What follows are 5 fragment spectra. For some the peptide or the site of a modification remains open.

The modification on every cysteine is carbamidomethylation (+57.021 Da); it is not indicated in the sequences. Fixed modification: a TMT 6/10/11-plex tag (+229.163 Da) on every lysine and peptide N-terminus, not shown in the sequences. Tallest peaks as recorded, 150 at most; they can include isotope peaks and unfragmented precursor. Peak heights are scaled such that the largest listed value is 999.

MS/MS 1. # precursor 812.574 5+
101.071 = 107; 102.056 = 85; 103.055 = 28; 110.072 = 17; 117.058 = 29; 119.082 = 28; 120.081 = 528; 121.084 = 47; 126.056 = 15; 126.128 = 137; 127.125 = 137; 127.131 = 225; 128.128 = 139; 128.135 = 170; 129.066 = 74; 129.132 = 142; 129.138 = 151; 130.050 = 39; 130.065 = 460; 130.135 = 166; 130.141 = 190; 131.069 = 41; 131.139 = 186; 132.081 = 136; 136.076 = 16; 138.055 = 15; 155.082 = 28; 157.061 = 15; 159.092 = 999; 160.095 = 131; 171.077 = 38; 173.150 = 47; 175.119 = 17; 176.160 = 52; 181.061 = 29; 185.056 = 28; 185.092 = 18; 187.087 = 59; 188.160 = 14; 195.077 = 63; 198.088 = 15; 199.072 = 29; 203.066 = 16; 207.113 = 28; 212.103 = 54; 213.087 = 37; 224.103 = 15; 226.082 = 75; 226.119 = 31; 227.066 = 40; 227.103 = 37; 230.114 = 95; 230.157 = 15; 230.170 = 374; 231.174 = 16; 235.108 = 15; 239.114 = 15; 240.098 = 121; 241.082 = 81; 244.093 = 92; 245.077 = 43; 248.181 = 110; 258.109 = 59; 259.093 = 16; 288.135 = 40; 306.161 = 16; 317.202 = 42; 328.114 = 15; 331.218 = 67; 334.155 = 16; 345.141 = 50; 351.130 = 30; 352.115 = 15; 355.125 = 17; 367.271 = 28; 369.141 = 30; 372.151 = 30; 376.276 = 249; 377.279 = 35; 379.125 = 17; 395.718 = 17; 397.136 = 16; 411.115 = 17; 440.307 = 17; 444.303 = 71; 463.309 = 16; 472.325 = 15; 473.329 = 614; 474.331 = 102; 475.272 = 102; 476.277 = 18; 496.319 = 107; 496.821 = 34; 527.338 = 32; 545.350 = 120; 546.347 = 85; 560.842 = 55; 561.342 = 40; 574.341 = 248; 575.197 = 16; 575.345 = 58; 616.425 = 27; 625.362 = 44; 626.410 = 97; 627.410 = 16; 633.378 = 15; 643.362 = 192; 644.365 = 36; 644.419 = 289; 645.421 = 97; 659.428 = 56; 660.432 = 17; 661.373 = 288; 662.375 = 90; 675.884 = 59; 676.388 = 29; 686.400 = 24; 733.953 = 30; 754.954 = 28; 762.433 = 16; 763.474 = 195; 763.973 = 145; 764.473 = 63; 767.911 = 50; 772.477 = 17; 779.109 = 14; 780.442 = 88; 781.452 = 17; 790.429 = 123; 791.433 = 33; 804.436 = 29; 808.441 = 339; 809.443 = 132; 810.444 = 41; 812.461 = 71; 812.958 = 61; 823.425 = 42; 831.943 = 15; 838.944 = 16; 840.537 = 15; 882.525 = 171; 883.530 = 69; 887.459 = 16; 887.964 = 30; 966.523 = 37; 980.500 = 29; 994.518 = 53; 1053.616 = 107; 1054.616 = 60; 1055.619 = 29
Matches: not identified

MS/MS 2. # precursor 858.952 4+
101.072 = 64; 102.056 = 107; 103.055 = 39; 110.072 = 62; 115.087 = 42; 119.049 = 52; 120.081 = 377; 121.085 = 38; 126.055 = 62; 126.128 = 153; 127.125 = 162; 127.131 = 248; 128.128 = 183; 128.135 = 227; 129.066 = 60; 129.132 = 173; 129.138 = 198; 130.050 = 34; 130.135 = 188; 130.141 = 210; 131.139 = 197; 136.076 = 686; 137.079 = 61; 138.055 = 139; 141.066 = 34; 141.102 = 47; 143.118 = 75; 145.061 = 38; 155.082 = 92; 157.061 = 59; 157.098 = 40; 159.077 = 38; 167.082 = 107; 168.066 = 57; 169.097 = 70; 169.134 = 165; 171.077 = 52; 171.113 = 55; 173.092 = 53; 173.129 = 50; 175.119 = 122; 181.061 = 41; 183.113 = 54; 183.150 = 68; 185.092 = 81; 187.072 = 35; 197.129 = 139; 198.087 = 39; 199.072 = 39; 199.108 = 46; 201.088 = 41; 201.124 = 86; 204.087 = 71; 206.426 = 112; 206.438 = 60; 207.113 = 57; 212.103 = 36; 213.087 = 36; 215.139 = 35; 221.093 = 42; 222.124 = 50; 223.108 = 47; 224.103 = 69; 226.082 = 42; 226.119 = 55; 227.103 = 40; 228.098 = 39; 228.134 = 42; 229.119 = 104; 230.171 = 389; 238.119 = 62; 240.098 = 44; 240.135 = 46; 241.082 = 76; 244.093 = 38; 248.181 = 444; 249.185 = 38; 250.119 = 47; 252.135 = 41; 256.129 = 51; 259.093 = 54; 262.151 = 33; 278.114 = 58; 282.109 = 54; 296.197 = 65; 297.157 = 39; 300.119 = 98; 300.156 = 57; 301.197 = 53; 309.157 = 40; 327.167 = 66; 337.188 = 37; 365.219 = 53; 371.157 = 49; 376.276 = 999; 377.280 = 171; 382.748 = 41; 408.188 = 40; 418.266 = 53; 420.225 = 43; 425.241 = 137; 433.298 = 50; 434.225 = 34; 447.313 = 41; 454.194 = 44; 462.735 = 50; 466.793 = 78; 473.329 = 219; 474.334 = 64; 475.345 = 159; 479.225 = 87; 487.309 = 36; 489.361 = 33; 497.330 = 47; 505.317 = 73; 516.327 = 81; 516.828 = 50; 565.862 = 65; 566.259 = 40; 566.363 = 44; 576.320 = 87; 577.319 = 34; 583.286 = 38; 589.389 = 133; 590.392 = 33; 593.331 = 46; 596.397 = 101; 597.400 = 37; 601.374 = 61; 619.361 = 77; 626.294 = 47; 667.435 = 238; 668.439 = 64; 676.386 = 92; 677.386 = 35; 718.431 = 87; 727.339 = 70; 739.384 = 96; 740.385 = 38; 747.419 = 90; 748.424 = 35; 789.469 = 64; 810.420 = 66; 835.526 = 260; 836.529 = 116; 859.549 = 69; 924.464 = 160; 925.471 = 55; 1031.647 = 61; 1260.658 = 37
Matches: no peptide assigned

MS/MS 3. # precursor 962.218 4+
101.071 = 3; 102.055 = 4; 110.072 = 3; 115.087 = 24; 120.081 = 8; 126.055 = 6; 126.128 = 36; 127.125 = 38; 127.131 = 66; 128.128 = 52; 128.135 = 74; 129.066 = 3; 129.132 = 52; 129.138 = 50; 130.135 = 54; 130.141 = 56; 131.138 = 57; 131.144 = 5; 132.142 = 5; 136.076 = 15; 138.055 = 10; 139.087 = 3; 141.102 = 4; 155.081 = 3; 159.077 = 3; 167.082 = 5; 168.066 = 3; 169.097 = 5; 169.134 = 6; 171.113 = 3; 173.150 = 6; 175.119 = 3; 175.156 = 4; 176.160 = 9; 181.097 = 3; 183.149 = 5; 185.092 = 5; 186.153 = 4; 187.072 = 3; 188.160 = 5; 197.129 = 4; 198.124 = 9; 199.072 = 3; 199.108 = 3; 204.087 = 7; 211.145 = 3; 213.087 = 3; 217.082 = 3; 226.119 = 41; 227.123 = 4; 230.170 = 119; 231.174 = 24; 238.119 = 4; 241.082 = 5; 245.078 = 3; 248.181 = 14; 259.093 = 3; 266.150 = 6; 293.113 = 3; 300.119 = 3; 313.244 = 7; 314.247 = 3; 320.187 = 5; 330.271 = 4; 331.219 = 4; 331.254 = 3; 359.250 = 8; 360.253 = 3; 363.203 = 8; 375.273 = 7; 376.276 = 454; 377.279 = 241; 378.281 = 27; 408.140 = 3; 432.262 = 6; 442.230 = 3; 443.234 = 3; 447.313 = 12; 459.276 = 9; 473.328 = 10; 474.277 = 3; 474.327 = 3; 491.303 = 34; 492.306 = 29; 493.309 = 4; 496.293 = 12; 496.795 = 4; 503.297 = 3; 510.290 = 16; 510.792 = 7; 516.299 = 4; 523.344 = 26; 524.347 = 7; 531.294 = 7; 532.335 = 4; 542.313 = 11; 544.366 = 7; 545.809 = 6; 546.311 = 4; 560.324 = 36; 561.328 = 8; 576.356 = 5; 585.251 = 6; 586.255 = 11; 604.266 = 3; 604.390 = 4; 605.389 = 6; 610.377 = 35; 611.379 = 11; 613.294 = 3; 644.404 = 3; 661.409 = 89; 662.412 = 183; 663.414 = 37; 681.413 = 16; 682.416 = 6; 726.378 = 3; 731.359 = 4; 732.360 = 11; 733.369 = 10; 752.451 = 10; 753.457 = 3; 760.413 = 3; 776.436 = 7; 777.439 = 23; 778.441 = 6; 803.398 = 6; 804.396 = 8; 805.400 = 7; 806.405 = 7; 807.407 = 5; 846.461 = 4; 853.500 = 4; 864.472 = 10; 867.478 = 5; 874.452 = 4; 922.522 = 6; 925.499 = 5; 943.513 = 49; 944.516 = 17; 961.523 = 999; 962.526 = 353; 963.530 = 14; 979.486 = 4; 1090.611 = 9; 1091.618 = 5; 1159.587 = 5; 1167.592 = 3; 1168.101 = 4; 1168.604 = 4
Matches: none found

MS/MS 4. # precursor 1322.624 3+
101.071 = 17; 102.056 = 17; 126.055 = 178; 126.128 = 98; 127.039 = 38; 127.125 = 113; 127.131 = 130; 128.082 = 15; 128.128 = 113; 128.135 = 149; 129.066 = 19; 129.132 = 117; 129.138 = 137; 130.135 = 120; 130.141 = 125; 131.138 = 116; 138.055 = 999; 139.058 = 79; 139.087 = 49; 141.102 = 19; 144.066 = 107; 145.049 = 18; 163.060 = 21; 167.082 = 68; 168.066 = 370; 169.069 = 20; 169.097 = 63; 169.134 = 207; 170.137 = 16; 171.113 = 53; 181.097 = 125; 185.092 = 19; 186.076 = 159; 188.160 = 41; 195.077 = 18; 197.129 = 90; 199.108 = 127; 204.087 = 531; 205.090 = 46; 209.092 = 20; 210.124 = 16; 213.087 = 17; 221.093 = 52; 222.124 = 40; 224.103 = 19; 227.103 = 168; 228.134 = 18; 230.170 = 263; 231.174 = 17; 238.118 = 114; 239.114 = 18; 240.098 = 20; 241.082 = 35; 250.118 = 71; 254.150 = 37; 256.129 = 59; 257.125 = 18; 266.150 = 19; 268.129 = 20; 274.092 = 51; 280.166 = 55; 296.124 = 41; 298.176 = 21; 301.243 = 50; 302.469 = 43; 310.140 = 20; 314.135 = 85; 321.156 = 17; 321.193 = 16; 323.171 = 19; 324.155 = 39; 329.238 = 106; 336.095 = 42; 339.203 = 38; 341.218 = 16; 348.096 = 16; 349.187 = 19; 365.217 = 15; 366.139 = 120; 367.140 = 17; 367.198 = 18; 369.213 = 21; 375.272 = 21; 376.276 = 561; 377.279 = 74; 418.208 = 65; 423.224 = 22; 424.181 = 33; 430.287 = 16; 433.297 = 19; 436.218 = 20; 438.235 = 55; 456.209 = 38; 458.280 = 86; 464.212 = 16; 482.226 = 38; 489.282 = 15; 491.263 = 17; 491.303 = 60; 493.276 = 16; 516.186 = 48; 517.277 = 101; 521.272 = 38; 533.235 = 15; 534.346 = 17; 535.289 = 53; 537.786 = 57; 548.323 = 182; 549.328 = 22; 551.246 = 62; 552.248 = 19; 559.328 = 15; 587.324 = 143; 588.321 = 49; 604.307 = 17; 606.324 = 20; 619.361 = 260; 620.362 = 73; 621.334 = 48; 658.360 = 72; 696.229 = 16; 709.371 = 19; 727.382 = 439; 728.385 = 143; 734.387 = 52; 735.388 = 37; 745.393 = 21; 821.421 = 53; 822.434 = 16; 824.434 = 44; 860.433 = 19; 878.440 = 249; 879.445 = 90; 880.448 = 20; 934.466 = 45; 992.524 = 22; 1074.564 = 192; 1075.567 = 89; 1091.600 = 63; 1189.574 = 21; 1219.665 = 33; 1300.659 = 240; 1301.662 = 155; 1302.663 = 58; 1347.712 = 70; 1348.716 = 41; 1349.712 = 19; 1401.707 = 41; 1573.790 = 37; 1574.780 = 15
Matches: no peptide assigned

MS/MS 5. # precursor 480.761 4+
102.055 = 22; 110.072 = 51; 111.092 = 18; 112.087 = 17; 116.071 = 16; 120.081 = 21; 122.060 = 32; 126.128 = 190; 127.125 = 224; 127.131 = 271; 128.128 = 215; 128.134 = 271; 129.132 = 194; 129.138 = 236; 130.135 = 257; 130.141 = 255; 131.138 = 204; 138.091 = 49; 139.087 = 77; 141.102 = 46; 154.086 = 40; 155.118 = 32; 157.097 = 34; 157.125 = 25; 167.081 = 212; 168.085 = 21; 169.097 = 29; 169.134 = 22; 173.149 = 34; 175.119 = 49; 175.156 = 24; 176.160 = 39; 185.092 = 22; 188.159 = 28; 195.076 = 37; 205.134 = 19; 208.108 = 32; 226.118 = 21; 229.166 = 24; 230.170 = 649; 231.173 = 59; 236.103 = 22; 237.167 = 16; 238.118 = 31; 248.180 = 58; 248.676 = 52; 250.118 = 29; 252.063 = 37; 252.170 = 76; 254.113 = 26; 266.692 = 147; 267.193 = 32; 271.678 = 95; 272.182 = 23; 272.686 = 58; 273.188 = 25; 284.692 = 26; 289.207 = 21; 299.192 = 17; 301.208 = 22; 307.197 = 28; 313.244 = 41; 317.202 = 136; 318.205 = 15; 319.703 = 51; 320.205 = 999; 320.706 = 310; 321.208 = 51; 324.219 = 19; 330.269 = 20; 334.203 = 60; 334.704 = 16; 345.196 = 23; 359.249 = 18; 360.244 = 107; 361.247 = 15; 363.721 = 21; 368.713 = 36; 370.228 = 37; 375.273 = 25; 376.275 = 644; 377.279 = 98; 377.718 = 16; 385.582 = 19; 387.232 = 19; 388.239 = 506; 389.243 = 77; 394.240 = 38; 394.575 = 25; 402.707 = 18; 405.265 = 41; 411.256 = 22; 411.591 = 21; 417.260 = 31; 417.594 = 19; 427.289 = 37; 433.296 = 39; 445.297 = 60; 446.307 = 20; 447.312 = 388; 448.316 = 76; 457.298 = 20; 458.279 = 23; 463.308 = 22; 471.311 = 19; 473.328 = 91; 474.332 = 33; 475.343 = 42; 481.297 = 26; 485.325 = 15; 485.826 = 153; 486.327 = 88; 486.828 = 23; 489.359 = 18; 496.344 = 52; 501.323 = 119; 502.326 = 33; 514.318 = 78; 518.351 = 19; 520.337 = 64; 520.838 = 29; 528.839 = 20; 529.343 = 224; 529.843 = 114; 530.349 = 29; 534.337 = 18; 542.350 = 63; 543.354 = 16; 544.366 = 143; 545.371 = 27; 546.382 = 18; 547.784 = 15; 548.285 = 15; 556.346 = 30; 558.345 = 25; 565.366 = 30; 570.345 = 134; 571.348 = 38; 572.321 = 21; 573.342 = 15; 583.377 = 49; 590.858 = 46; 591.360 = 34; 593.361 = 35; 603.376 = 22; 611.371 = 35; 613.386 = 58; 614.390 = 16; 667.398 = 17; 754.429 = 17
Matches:
1) SALS[Phospho]PSKS[Phospho]PAK, 0.98
Formula: C70[13C]12H143N16[15N]3O28P2
Calculated monoisotopic mass: 1919.0139 Da
Fragment matches: 126.128 [reporter], 127.125 [reporter], 127.131 [reporter], 128.128 [reporter], 128.134 [reporter], 129.132 [reporter], 129.138 [reporter], 130.135 [reporter], 130.141 [reporter], 131.138 [reporter], 230.170 [cleaved tag], 231.173 [cleaved tag 13C], 272.686 [y3²⁺], 273.188 [y3²⁺ 13C], 289.207 [a1], 307.197 [y4-H3PO4²⁺], 317.202 [b1], 318.205 [b1 13C], 359.249 [y1-NH3], 360.244 [a2], 361.247 [a2 13C], 370.228 [b2-H2O], 376.275 [y1], 377.279 [y1 13C], 388.239 [b2], 389.243 [b2 13C], 447.312 [y2], 448.316 [y2 13C], 473.328 [a3], 474.332 [a3 13C], 485.826 [y5-H3PO4²⁺], 486.327 [y5-H3PO4²⁺ 13C], 486.828 [y5-H3PO4²⁺ 13C2], 501.323 [b3], 502.326 [b3 13C], 529.343 [y6-H3PO4²⁺], 529.843 [y6-H3PO4²⁺ 13C], 530.349 [y6-H3PO4²⁺ 13C2], 542.350 [PSK internal], 543.354 [PSK internal 13C], 544.366 [y3], 545.371 [y3 13C], 546.382 [y3 13C2], 556.346 [b7-H3PO4²⁺], 570.345 [b4-H3PO4], 571.348 [b4-H3PO4 13C], 613.386 [y4-H3PO4], 614.390 [y4-H3PO4 13C], 667.398 [b5-H3PO4], 754.429 [b6-H3PO4]

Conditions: The sample derives from Homo sapiens. The study examines how estrogen signaling in breast cancer cells acts upstream and downstream of mTORC1 by comparing phosphoproteomes of cells treated with estrogen alone or with estrogen plus the mTOR inhibitor rapamycin. The samples were TMT-labelled and pooled, and each run holds all conditions mixed. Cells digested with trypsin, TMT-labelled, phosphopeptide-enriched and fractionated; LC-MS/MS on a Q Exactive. MS used: Q Exactive.